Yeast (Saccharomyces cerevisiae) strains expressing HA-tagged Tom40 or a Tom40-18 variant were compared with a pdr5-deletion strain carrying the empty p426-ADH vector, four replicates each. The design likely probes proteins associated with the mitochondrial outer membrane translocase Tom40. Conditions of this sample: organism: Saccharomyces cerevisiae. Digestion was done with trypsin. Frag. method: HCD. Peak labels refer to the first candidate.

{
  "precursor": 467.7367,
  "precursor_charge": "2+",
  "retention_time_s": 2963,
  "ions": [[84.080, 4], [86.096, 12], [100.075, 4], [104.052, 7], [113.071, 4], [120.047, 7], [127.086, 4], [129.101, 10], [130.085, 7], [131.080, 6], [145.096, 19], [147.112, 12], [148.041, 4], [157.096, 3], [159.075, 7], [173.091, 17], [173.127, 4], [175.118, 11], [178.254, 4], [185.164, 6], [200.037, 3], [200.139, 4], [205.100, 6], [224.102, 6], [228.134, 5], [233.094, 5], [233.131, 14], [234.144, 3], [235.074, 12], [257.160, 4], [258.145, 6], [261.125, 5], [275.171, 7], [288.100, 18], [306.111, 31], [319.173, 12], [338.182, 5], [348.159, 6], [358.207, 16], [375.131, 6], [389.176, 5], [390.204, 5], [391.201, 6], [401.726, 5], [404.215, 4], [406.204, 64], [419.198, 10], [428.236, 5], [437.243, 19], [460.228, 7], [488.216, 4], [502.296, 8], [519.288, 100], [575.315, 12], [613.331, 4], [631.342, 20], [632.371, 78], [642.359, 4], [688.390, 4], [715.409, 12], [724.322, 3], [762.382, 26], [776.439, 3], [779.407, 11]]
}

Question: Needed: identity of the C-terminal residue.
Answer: K, lysine.

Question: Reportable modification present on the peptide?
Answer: No, nothing to report.

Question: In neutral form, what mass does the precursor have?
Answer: 933.459 Da; that is (m/z − 1.00728) times 2.

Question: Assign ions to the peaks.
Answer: y6 = 762.38, y5 = 631.34, a2 = 145.10, b2 = 173.09, immonium L/I = 86.10, y1 = 147.11, y1-H2O = 129.10, y4 = 502.30, y2 = 275.17, immonium M = 104.05, y1-NH3 = 130.09, y2-NH3 = 258.15, y2-H2O = 257.16, y5-H2O = 613.33, immonium K-NH3 = 84.08

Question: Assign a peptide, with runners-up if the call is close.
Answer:
1. ATMENIQK: 99%

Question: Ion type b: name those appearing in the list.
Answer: b2.

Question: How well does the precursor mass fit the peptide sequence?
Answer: A theoretical m/z of 467.7368 puts the error at -0.1 ppm.